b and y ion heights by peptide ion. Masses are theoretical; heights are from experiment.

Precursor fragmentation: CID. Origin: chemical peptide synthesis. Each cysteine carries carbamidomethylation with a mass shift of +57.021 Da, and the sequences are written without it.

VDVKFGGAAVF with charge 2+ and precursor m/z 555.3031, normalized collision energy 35
166.086 6 y1
215.103 4 b2
265.155 8 y2
314.171 4 b3
336.192 1 y3
387.711 3 b8++
407.229 2 y4
423.229 32 b9++
442.266 6 b4
448.255 6 y9++
464.250 3 y5
472.764 100 b10++
505.769 3 y10++
521.272 3 y6
589.334 4 b5
646.356 4 b6
668.340 8 y7
703.377 2 b7
774.414 9 b8
796.435 9 y8
845.452 68 b9
895.504 13 y9
944.520 40 b10
1010.531 1 y10

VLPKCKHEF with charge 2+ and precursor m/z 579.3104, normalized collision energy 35
213.160 3 b2
280.645 1 y4++
432.188 8 y3
473.234 100 y7++
496.771 6 b8++
529.776 4 y8++
560.283 3 y4
598.338 1 b5
720.313 3 y5
726.433 5 b6
863.492 1 b7
945.461 16 y7

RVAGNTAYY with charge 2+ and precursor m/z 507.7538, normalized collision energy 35
182.081 38 y1
256.177 1 b2
327.214 6 b3
335.685 8 b7++
345.145 65 y2
416.182 3 y3
417.217 57 b8++
498.278 21 b5
517.229 2 y4
599.326 6 b6
670.363 100 b7
688.294 1 y6
759.331 1 y7
833.426 97 b8

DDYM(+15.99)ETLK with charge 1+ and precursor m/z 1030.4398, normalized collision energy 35
361.245 9 y3
394.124 2 b3
490.287 7 y4
541.160 12 b4
637.323 4 y5
670.202 5 b5
771.250 16 b6
800.386 100 y6
884.334 12 b7
915.413 37 y7

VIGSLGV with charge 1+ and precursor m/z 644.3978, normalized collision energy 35
213.160 10 b2
270.181 4 b3
288.192 5 y3
357.213 41 b4
375.224 6 y4
432.245 29 y5
470.297 100 b5
527.319 95 b6
545.329 16 y6

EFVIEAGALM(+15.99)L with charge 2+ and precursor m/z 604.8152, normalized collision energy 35
277.118 7 b2
279.137 22 y2
376.187 28 b3
392.221 34 y3
463.258 9 y4
489.271 63 b4
520.280 66 y5
591.317 100 y6
618.313 67 b5
689.350 46 b6
720.360 81 y7
746.372 7 b7
817.409 34 b8
833.444 28 y8
930.493 34 b9
932.512 4 y9
1077.529 24 b10

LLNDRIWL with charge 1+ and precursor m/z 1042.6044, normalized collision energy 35
456.245 7 b4
587.366 100 y4
612.346 68 b5
702.393 4 y5
725.430 15 b6
816.436 4 y6
911.510 30 b7
929.520 88 y7

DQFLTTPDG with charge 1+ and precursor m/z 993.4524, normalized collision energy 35
288.119 1 y3
389.167 7 y4
391.161 8 b3
490.214 6 y5
504.245 13 b4
603.298 5 y6
605.293 7 b5
706.341 100 b6
750.367 8 y7
878.425 1 y8
918.420 4 b8

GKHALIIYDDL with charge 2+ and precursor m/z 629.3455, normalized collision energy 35
247.129 9 y2
362.156 6 y3
367.240 3 b7++
394.220 15 b4
448.771 7 b8++
506.285 31 b9++
507.304 44 b5
525.219 32 y4
536.787 3 y9++
563.798 100 b10++
600.835 26 y10++
620.388 65 b6
638.303 12 y5
733.472 60 b7
751.387 15 y6
864.471 5 y7
896.535 22 b8
935.508 1 y8
1011.562 10 b9
1072.567 7 y9
1126.589 4 b10